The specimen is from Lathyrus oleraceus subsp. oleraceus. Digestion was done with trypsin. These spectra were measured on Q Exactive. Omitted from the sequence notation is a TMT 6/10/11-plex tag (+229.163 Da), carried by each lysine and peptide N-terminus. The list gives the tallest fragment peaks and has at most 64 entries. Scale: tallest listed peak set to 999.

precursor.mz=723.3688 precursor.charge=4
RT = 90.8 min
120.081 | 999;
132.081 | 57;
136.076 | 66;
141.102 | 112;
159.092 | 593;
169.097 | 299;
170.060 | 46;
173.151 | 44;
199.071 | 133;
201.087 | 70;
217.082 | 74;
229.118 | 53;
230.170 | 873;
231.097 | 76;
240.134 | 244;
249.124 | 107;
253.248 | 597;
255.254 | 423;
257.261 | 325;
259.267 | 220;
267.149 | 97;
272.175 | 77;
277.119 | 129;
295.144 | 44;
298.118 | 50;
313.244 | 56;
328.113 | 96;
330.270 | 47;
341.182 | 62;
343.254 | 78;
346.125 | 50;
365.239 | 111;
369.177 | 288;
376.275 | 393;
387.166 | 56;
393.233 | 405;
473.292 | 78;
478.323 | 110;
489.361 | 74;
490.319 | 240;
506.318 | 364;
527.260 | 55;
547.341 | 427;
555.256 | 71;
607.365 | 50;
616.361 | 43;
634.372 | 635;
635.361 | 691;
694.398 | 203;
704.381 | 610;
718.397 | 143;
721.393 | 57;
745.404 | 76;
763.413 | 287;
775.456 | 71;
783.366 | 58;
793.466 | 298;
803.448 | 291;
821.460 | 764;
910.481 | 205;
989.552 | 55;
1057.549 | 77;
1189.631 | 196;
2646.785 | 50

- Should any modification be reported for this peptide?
  No modification to report.

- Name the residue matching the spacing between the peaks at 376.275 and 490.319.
  The gap is 114.044, which matches asparagine (N), residue mass 114.043.

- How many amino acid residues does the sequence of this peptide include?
  Peptide length = 21 residues.

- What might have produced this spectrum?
    YIESVPAAEWLDTEFFESGNK 0.99

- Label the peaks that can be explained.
  376.275 = y1; 490.319 = y2; 547.341 = y3; 634.372 = y4; 763.413 = y5; 910.481 = y6; 1057.549 = y7; 393.233 = b1; 506.318 = b2; 635.361 = b3; 821.460 = b5; 989.552 = b7; 1189.631 = b9; 473.292 = y2-NH3; 616.361 = y4-H2O; 745.404 = y5-H2O; 704.381 = b4-H2O; 803.448 = b5-H2O; 365.239 = a1; 478.323 = a2; 607.365 = a3; 793.466 = a5; 141.102 = internal PA-CO; 169.097 = internal PA; 199.071 = internal ES-H2O; 201.087 = internal AE; 217.082 = internal ES; 229.118 = internal LD; 231.097 = internal TE; 240.134 = internal PAA; 249.124 = internal EF-CO; 267.149 = internal FF-CO; 277.119 = internal EF; 295.144 = internal FF; 328.113 = internal DTE-H2O; 346.125 = internal DTE; 369.177 = internal PAAE; 387.166 = internal AEW; 555.256 = internal PAAEW; 120.081 = immonium F; 136.076 = immonium Y; 159.092 = immonium W; 230.170 = intact tag

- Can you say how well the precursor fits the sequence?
  Theoretical m/z = 723.3692, thus error = -0.6 ppm.

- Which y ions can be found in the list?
  y1, y2, y3, y4, y5, y6 and y7.